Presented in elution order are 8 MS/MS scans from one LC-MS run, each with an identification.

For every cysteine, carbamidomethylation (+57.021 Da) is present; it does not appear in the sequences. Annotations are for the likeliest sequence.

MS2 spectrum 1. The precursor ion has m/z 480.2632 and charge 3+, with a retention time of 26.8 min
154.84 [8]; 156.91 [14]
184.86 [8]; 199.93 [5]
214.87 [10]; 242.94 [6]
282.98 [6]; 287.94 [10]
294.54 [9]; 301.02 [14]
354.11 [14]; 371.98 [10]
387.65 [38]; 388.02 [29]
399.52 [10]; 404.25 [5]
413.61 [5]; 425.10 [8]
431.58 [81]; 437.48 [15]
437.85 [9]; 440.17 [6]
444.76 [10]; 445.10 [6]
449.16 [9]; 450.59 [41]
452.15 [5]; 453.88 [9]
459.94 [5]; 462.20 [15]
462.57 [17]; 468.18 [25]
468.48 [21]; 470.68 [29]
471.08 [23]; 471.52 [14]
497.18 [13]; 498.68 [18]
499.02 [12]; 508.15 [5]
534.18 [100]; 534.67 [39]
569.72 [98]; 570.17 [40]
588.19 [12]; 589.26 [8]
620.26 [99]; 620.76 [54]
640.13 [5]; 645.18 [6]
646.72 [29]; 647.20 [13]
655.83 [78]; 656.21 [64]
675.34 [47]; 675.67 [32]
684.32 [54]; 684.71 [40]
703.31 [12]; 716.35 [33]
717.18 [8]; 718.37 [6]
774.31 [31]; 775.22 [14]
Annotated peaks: 440.17: y3, 497.18: y4, 449.16: y8^2, 498.68: y9^2, 534.18: y10^2, 569.72: y11^2, 620.26: y12^2, 655.83: y13^2, 437.85: y13^3, 684.32: y14^2, 199.93: b3, 301.02: b4, 354.11: b5-H2O, 371.98: b9^2 or b5
Rank 1: AGATAAVVTTVGHQR
Confidence in the match: 0.99

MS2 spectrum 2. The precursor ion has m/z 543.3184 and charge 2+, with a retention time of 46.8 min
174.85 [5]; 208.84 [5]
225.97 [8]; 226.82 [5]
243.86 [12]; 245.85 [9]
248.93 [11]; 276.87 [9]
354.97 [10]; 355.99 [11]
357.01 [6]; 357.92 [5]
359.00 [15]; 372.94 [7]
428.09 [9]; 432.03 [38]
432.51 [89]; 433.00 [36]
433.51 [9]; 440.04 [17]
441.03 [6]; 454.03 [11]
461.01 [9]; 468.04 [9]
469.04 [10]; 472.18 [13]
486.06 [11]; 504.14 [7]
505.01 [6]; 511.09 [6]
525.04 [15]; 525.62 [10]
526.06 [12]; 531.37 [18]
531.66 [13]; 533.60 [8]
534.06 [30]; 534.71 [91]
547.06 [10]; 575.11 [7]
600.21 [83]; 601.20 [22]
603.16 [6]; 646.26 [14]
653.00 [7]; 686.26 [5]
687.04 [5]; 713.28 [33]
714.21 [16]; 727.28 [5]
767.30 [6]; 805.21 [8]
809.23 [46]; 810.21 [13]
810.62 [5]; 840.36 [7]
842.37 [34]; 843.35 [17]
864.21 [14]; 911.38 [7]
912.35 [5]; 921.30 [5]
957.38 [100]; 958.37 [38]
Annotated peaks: 174.85: y1, 359.00: y3, 472.18: y4, 600.21: y6, 713.28: y7, 842.37: y8, 957.38: y9, 243.86: b2, 372.94: b3, 486.06: b4, 727.28: b7, 840.36: b8, 911.38: b9, 225.97: b2-H2O, 354.97: b3-H2O, 355.99: b3-NH3, 468.04: b4-H2O, 469.04: b4-NH3, 525.04: b5-H2O, 534.71: p-H2O^2, 601.20: y6 13C, 714.21: y7 13C, 843.35: y8 13C, 912.35: b9 13C, 958.37: y9 13C
Rank 1: KDELGALLAR
Confidence in the match: 0.99

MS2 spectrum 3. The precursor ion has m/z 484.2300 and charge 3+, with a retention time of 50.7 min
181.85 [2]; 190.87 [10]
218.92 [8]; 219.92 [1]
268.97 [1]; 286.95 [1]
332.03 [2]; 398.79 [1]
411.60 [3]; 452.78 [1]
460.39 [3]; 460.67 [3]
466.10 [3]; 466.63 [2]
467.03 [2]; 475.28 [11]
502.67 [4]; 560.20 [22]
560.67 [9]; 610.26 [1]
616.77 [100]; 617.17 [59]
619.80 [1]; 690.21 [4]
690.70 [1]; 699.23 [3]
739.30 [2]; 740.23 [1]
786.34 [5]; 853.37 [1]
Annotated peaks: 502.67: y8^2, 560.20: y9^2, 616.77: y10^2, 411.60: y10^3, 690.21: y11^2, 460.67: y11^3, 218.92: b2, 190.87: a2
Rank 1: AFIDFQHDVCAK
Confidence in the match: 0.90

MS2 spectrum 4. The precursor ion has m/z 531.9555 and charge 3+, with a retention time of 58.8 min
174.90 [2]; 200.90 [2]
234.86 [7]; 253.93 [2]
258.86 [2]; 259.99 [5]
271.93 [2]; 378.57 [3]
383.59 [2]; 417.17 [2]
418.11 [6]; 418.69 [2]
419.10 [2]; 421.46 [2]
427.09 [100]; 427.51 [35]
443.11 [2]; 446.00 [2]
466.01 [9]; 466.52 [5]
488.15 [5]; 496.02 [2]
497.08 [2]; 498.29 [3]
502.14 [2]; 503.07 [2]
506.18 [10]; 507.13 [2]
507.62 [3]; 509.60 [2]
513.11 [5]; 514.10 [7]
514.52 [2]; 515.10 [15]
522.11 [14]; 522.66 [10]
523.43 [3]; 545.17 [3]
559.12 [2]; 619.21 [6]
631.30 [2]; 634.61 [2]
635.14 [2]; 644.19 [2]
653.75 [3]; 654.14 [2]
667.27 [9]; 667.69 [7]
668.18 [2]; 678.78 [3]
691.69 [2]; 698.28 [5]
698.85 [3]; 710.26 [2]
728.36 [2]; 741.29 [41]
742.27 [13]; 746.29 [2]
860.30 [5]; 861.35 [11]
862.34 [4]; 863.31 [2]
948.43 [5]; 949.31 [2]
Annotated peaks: 506.18: y4, 619.21: y5, 427.09: y7^2, 741.29: b6, 667.27: b11^2, 710.26: b12^2, 507.13: y4 13C, 742.27: b6 13C
Rank 1: VLIHYDPHLPFSR
Confidence in the match: 0.99

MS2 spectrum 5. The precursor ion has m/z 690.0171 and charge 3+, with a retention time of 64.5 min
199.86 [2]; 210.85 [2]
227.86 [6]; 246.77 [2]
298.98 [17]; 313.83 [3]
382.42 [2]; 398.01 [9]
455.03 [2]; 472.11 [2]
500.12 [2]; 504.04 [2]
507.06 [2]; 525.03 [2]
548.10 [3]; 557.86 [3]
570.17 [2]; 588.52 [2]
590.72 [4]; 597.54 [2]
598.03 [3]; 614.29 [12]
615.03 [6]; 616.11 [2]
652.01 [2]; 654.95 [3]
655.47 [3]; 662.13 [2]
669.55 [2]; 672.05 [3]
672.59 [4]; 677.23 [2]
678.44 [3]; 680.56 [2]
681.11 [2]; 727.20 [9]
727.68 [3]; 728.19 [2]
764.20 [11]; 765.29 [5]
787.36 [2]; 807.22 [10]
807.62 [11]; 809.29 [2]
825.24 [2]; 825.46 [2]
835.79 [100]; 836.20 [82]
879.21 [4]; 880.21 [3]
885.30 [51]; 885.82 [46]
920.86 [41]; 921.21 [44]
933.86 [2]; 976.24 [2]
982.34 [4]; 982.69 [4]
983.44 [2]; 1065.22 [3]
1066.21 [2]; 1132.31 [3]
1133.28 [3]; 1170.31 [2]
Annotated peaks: 809.29: y8, 727.20: y14^2, 807.62: y15^2, 835.79: y16^2, 885.30: y17^2, 921.21: y18^2, 614.29: y18^3, 298.98: b3, 398.01: b4, 615.03: b6, 598.03: b6-NH3, 199.86: a2, 616.11: b6 13C
Rank 1: NLAVGCAPDTFLGGAHQLAR
Confidence in the match: 0.90

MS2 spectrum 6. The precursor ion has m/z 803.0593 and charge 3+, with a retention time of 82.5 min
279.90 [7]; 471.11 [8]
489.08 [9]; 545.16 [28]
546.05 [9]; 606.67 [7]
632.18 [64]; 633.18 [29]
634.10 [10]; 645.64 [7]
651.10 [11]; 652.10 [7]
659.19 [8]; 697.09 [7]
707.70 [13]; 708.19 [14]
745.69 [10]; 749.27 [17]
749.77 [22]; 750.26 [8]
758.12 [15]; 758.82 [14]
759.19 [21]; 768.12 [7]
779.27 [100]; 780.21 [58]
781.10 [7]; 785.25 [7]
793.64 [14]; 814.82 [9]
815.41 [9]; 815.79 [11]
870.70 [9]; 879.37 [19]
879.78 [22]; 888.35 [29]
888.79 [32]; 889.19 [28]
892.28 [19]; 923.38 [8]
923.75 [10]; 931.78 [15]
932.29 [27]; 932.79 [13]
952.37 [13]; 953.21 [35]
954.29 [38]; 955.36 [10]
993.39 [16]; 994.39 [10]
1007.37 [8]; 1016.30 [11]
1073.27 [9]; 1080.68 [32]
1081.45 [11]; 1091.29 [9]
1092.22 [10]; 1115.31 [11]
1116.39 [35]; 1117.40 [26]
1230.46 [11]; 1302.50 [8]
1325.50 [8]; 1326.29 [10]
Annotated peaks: 545.16: y5, 632.18: y6, 779.27: y7, 892.28: y8, 993.39: y9, 745.69: y14^2, 1091.29: b10, 651.10: b12^2, 708.19: b13^2, 758.12: b14^2, 814.82: b15^2, 888.79: b16^2, 932.29: b17^2, 1080.68: b20^2, 785.25: b7-NH3, 1073.27: b10-H2O, 749.27: b14-H2O^2, 879.37: b16-H2O^2, 659.19: a6 or y12^2, 546.05: y5 13C, 633.18: y6 13C, 780.21: y7 13C, 994.39: y9 13C
Rank 1: GYHETVDDSSPIITLFSPAETK
Confidence in the match: 0.90

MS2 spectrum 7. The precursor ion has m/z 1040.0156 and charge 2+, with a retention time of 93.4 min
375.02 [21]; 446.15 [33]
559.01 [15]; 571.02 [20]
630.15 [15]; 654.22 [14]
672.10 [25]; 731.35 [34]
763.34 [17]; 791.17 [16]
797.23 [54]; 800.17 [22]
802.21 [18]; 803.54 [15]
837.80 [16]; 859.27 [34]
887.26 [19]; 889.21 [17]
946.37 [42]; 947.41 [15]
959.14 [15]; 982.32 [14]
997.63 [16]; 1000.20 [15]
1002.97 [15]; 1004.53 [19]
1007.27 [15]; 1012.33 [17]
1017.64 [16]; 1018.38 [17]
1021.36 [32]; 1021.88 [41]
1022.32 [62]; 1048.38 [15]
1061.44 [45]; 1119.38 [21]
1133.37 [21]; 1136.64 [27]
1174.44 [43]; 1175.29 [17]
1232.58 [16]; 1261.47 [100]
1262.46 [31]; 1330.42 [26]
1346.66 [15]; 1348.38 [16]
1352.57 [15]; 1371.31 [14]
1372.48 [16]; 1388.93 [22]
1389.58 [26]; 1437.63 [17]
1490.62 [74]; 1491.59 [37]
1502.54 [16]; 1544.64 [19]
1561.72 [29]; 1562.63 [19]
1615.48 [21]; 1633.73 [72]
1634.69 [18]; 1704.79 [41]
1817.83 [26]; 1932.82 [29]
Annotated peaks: 375.02: y3, 446.15: y4, 630.15: y6, 731.35: y7, 859.27: y9, 946.37: y10, 1061.44: y11, 1174.44: y12, 1261.47: y13, 1389.58: y14, 1490.62: y15, 1561.72: y16, 837.80: y17^2, 982.32: y20^2, 1018.38: b10, 1133.37: b11, 1348.38: b14, 1633.73: b17, 1704.79: b18, 1817.83: b19, 1932.82: b20, 1544.64: y16-NH3, 571.02: b6-H2O, 672.10: b7-H2O, 800.17: b8-H2O, 887.26: b9-H2O, 1330.42: b14-H2O, 1502.54: b16-H2O, 947.41: y10 13C, 1175.29: y12 13C, 1262.46: y13 13C, 1491.59: y15 13C, 1562.63: y16 13C, 1634.69: b17 13C
Rank 1: DGMTLATQSLDSGATALALDK
Confidence in the match: 0.99

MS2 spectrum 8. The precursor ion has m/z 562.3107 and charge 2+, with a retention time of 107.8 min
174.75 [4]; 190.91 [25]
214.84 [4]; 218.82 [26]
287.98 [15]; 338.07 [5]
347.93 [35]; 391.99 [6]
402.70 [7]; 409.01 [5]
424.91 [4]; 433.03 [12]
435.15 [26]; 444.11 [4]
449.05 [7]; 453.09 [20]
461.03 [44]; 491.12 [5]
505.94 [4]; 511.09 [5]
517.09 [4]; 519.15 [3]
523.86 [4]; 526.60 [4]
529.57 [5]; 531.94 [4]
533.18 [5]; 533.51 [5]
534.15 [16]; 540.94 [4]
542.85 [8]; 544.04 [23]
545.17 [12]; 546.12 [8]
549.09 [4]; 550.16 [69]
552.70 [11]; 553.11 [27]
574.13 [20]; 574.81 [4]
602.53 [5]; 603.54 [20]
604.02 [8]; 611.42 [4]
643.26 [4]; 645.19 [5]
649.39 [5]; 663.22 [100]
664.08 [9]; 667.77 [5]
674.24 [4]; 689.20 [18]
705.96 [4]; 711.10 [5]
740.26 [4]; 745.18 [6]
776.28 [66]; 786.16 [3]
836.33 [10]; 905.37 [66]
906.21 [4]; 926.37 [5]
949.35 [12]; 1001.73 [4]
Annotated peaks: 287.98: y2, 435.15: y3, 550.16: y4, 663.22: y5, 776.28: y6, 905.37: y7, 453.09: y7^2, 526.60: y8^2, 218.82: b2, 347.93: b3, 461.03: b4, 574.13: b5, 689.20: b6, 836.33: b7, 949.35: b8, 533.18: y4-NH3, 645.19: y5-H2O, 190.91: a2, 553.11: p-H2O^2, 664.08: y5 13C, 906.21: y7 13C
Rank 1: AFEILDFLR
Confidence in the match: 0.99

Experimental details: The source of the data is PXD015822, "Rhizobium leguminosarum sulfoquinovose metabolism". The sample analysed here came from Rhizobium cf. leguminosarum. Experimental condition: material: whole cell lysate; treatment: sulfoquinovose. Peptides were produced with trypsin as the protease. Mass spectrometer: LTQ Orbitrap Elite. Fragmentation method: CID. Expect fragment mass errors of up to 0.5 m/z.